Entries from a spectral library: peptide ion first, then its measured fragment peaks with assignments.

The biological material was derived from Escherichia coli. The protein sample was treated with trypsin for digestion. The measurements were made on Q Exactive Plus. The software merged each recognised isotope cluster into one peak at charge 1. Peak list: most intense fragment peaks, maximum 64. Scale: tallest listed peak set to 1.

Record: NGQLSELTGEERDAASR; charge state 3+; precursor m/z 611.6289
* (101.071,0.054) immonium Q
* (112.050,0.049)
* (129.102,0.055)
* (136.061,0.099)
* (136.075,0.018)
* (136.444,0.017)
* (152.056,0.098)
* (157.133,0.035)
* (158.436,0.052)
* (158.447,0.018)
* (160.042,0.066)
* (169.404,0.016)
* (172.071,0.057) b2
* (173.128,0.039) internal LS-CO
* (175.118,0.042) y1
* (178.053,0.382)
* (185.164,0.082)
* (201.123,0.026) internal LS
* (203.019,0.120)
* (207.739,0.015)
* (210.024,0.115)
* (212.040,0.043)
* (218.148,0.018)
* (221.084,0.016)
* (239.094,0.030)
* (266.077,0.045)
* (273.548,0.018)
* (276.018,0.133)
* (276.962,0.018)
* (283.102,0.035) b3-NH3
* (292.016,0.019)
* (300.130,0.153) b3
* (310.023,0.047)
* (338.181,0.021) y6(2+)
* (355.067,0.524)
* (372.030,0.019)
* (377.108,0.019)
* (382.080,0.108)
* (402.700,0.020) y7(2+)
* (408.016,0.020)
* (429.221,0.044)
* (495.732,0.021) y9(2+)
* (511.189,0.026)
* (546.756,0.032)
* (605.958,0.027)
* (633.768,0.037)
* (736.870,0.045)
* (822.873,0.021)
* (852.896,0.021)
* (859.913,0.043) y16(2+)
* (1204.586,0.147) y11
* (1242.660,0.139)
* (1333.624,0.212) y12
* (1420.661,1.000) y13
* (1533.745,0.735) y14
* (1619.774,0.096)
* (1728.803,0.107)
Certainty: 99%